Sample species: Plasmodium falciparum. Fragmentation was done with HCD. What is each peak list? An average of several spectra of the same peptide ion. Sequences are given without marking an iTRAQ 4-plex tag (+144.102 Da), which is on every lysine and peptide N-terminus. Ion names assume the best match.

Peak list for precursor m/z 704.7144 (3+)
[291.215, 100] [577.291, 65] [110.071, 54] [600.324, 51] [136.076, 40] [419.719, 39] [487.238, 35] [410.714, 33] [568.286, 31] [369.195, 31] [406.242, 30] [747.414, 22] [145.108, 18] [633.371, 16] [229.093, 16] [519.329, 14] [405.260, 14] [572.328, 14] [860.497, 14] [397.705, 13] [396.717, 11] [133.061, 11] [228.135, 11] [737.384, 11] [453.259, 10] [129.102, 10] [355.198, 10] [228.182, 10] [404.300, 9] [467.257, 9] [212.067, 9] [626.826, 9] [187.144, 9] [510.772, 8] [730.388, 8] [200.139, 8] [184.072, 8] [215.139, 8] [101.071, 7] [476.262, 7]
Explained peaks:
291.215	y1+ +K
406.242	y2+ +D
519.329	y3+ +I
633.371	y4+ +N
747.414	y5+ +N
860.497	y6+ +L
487.238	b3+ +NNN
600.324	b4+ +I
737.384	b5+ +H
369.195	b5++
419.719	b6++ +T
476.262	b7++ +L
577.291	b9++ +SD
626.826	b10++ +V
730.388	y5-NH3+
410.714	b6-H2O++
467.257	b7-H2O++
510.772	b8-H2O++
568.286	b9-H2O++
572.328	a4+
187.144	internal TL-CO
200.139	internal NI-CO
215.139	internal TL
228.135	internal NI
229.093	internal NN
110.071	immonium H
145.108	whole tag
Leading candidate: NNNIHTLSDVLNNIDK
ID confidence: almost certain, 99%
Molecular formula: C84[13C]6H150N26[15N]2O30; Calculated monoisotopic mass: 2111.1215 Da; Bond coverage: 12 of 15; Order not shown by the fragments: N1-N3, S8-D9